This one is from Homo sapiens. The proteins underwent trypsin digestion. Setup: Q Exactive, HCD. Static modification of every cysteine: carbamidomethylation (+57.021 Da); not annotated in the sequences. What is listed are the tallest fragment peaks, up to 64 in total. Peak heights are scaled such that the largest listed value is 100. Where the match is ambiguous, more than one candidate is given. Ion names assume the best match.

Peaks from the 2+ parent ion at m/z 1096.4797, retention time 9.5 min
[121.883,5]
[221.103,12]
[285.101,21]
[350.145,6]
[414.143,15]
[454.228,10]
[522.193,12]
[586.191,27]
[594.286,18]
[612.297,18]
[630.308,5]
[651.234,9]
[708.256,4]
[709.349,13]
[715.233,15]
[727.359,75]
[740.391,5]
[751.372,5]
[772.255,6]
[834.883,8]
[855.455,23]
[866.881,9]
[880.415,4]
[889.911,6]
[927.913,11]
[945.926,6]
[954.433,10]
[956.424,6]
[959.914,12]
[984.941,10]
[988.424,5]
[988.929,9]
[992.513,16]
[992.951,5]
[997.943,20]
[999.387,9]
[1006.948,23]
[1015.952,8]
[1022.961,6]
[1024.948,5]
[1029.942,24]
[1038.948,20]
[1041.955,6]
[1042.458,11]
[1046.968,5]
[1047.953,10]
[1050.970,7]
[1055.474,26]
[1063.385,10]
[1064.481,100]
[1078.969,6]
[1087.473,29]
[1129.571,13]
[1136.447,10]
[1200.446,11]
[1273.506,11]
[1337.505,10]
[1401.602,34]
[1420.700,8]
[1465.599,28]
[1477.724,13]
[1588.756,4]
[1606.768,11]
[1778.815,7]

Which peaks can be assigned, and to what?
630.31  y7
727.36  y8
855.46  y9
992.51  y10
1129.57  y11
1420.70  y14
1477.72  y15
1606.77  y16
1778.82  y18
889.91  y18++
954.43  y19++
1022.96  y20++
285.10  b2
414.14  b3
586.19  b5
715.23  b6
772.26  b7
1063.39  b10
1200.45  b11
1337.51  b12
1465.60  b13
866.88  b16++
959.91  b18++
988.42  b19++
1038.95  b20++
612.30  y7-H2O
709.35  y8-H2O
1588.76  y16-H2O
945.93  y19-NH3++
221.10  b2-CH4SO
350.15  b3-CH4SO
522.19  b5-CH4SO
651.23  b6-CH4SO
708.26  b7-CH4SO
999.39  b10-CH4SO
1136.45  b11-CH4SO
1273.51  b12-CH4SO
1401.60  b13-CH4SO
1029.94  b20-H2O++
1064.48  precursor-CH4SO++
1087.47  precursor-H2O++
454.23  PGLGE internal
988.93  b19++ M+1

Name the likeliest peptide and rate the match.
1. M[Oxidation]HEGDEGPGHHHKPGLGEGTP (prob. 99%)

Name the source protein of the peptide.
Protein S100-A9 (S100A9, P06702), residues 94 to 114.